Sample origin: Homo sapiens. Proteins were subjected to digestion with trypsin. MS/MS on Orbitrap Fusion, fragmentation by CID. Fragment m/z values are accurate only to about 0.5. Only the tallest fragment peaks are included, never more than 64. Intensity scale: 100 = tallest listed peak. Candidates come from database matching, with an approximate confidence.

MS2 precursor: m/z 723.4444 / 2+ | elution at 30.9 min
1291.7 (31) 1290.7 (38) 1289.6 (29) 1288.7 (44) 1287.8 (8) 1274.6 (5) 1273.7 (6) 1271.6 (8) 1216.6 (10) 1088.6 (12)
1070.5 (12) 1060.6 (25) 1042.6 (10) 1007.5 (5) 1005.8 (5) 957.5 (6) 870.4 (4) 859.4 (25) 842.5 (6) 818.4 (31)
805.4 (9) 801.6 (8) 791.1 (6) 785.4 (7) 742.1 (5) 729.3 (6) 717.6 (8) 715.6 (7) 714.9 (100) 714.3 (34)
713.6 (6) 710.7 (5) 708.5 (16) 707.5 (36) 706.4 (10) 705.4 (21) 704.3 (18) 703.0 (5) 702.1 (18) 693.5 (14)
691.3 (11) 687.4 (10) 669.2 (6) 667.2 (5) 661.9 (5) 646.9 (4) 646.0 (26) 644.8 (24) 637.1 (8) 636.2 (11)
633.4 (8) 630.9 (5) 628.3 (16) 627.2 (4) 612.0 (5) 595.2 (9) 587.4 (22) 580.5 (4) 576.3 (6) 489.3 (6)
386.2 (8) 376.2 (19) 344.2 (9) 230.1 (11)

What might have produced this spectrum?
(tmt)-RLENAGSLK(tmt)
Est. probability: 0.99

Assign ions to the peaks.
y1 = 376.2, b1 = 386.2, y2 = 489.3, y3 = 576.3, b3 = 628.3, y4 = 633.4, y5-NH3 = 687.4, y5 = 704.3, precursor-H2O++ = 714.3, a5 = 785.4, y6 = 818.4, a6 = 842.5, b6 = 870.4, b7 = 957.5, y8-H2O or a8 = 1042.6, y8 = 1060.6, b8 = 1070.5